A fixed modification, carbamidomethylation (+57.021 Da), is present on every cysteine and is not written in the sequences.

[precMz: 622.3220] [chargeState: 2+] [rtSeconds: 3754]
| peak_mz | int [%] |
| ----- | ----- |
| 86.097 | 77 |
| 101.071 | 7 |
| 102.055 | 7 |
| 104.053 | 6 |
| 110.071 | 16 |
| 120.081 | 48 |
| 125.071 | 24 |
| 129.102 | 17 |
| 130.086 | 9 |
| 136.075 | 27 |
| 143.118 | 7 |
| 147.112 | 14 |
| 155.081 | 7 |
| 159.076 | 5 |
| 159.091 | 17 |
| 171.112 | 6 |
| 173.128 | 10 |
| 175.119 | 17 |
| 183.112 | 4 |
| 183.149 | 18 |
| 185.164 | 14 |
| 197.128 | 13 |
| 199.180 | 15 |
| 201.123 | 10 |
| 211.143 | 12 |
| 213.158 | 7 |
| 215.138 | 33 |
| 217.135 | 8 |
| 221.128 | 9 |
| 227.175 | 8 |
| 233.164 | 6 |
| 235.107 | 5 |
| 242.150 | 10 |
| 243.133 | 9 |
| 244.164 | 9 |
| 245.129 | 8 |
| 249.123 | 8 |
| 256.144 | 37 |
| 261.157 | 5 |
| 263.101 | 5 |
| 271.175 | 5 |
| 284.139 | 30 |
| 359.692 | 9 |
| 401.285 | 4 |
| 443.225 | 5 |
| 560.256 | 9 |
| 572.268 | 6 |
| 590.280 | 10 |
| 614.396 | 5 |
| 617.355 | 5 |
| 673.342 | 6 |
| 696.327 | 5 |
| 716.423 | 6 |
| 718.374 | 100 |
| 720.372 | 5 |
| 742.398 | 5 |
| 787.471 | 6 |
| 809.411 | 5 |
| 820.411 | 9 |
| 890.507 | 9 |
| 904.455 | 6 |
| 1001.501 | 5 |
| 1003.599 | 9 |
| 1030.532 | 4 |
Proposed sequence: ELPWPPTFEK [very strong]
Calculated mass: 1242.6285 Da; Precursor mass error: +0.8 ppm; Matched intensity: 57%; Bond coverage: 5 of 9; Protein: Dipeptidyl peptidase 3 (DPP3, Q9NY33); Observed mass: 1242.629 Da; Order not fixed by the main ion series: E1-L2, T7-E9
Fragment matches: 147.112 y1+, 718.374 y6+, 359.692 y6++, 904.455 y7+, 1001.501 y8+, 243.133 b2+, 720.372 b6+, 129.102 y1-H2O+, 130.086 y1-NH3+, 102.055 a1+, 215.138 a2+, 183.149 int(LP-CO), 211.143 int(LP), 221.128 int(TF-CO), 249.123 int(TF), 256.144 int(PW-CO), 284.139 int(PW), 443.225 int(PPTF), 572.268 int(PPTFE), 86.097 immonium L/I, 120.081 immonium F, 159.091 immonium W

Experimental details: The sample is from Homo sapiens. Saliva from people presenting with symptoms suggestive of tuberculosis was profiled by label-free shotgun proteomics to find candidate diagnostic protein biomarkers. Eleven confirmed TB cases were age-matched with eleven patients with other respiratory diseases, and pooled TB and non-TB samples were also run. Salivary proteins methanol/chloroform precipitated, FASP trypsin digestion, C18 desalting; nanoLC C18 (60 min 6-40% acetonitrile gradient) on Q Exactive Orbitrap, top-10 data-dependent acquisition, positive mode. Sample details: material: saliva. The peptides come from proteins digested with trypsin. Instrument used: Q Exactive. Fragmentation used: HCD.